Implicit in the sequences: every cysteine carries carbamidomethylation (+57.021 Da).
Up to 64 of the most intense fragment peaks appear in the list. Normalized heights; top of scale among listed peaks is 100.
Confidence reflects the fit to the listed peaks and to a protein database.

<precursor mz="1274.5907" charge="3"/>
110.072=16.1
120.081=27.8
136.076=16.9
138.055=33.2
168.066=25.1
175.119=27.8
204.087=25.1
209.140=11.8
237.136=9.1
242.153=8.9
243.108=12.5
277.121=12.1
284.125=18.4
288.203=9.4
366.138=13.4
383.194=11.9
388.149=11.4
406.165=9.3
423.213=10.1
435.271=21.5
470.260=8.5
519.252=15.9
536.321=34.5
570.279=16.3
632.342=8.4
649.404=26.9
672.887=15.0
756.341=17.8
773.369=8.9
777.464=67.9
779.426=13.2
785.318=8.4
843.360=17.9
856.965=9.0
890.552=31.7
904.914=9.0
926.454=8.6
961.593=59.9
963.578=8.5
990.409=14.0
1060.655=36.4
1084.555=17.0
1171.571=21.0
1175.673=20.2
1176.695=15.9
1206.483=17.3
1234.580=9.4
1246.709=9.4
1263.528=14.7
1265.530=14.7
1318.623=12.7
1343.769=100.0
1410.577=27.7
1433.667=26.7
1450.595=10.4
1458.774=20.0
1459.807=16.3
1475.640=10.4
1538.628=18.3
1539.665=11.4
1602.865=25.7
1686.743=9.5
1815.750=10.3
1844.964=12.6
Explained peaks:
y1 175.119
y2 288.203
y3 435.271
y4 536.321
y5 649.404
y6 777.464
y7 890.552
y8 961.593
y9 1060.655
y10 1175.673
y11 1246.709
y12 1343.769
y13 1458.774
y15 1602.865
y18 1844.964
b2 237.136
b3 423.213
b4 570.279
b6 756.341
b8 990.409
b10 1206.483
b11 1263.528
b12 1410.577
b13 1538.628
b14^2 843.360
y16-H2O^2 856.965
a2 209.140
internal-GGQ 243.108
internal-FE 277.121
internal-DPA 284.125
internal-PADV 383.194
internal-QGSD 388.149
imm(H) 110.072
imm(F) 120.081
imm(Y) 136.076
Candidate peptides: {"HVWFGESM[Oxidation]TDGFQFEYGGQGSDPADVAIQLTFLR": "almost certain, 99%"}
Chemical formula: C173H245N43O54S | Intensity explained: 67%

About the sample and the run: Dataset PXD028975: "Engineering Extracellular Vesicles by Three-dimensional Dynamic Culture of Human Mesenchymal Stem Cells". Taxonomy: Homo sapiens. The sample: strain: primary bone marrow mesenchymal stem cells; material: extracellular vesicles from conditioned medium; treatment: 3D dynamic aggregate culture; medium: alpha-MEM with 10% EV-depleted fetal bovine serum; extract: PEG precipitation, S-trap digest, high pH reversed-phase fractionation. The digestion used trypsin. The instrument used was Q Exactive HF.